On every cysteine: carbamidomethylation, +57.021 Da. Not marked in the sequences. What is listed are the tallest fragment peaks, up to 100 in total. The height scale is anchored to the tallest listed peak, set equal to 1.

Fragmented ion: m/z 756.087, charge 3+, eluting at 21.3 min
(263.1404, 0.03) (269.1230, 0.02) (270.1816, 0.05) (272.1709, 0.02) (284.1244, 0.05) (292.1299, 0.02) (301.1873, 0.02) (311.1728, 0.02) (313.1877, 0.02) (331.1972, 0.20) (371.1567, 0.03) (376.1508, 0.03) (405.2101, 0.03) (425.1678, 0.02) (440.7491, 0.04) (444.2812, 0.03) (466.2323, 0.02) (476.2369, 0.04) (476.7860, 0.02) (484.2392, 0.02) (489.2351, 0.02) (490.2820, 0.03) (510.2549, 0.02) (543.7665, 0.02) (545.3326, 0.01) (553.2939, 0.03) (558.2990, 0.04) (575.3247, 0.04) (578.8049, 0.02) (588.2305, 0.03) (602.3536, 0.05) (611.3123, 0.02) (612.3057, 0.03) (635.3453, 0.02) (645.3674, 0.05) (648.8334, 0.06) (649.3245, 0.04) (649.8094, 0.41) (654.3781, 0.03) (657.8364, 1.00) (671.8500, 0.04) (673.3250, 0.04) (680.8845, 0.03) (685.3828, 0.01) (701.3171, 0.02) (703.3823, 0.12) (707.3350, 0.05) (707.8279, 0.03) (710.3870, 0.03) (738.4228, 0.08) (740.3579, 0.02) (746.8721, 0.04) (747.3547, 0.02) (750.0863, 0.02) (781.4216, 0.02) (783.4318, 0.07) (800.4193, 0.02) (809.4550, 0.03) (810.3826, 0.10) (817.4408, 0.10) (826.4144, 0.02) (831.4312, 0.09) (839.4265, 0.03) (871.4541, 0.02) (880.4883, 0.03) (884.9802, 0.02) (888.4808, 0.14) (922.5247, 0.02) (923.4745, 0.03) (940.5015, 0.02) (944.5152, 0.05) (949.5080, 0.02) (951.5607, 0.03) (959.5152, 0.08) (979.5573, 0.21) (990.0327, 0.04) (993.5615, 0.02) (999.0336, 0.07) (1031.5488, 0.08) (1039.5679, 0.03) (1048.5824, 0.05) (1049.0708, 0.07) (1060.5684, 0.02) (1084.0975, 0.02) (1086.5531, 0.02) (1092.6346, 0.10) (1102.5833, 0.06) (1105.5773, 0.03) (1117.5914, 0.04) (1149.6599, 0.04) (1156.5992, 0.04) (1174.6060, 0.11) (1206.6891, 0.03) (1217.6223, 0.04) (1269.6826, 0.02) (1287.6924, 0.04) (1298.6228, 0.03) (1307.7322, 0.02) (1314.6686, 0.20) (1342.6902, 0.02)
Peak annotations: b3 270.1816, y3-18 313.1877, y3 331.1972, b8(2+) 440.7491, y4 444.2812, b9(2+) 490.2820, y5 545.3326, y13-18(2+) 578.8049, y6 602.3536, y14-18(2+) 635.3453, b13-18(2+) 645.3674, b13(2+) 654.3781, b14-18(2+) 680.8845, y7-18 685.3828, parent-18(3+) 750.0863, b7 783.4318, y8-17 800.4193, y8 817.4408, y9-17 871.4541, b8 880.4883, y18(2+) 884.9802, y9 888.4808, y19-18(2+) 940.5015, y19(2+) 949.5080, a9 951.5607, y10 959.5152, b9 979.5573, y20-18(2+) 990.0327, y20(2+) 999.0336, y21-18(2+) 1039.5679, y21(2+) 1048.5824, y11 1060.5684, y22(2+) 1084.0975, b10 1092.6346, y12 1117.5914, b11 1149.6599, y13-18 1156.5992, y13 1174.6060, b12 1206.6891, y14-18 1269.6826, y14 1287.6924, b13 1307.7322
Call: VAVVEREPVLGGTAANTGTLPSK
How sure: 0.99
PTMs: none
Molecular formula: C98H168N28O33
Bonds covered: 18 of 22
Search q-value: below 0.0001
Protein: Soluble pyridine nucleotide transhydrogenase (sthA, Q1D9P2)
Protein's organism: Myxococcus xanthus
Measured neutral mass: 2265.239 Da
Order not shown by the fragments: R6-E7, N16-T17, P21-K23
Probable co-eluting peptide: VVPDASLQQVATER, 2+, precursor 756.90. Ions: y3 405.2101, y7 831.4312, y8 944.5152, y9 1031.5488, y10 1102.5833, y12 1314.6686

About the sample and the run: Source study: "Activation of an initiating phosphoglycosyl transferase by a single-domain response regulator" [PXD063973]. organism=Myxococcus xanthus DK 1622. Sample conditions: strain: DK1622 background; material: cells. The sample was digested using trypsin. How were the spectra acquired? On Orbitrap Exploris 480, using HCD.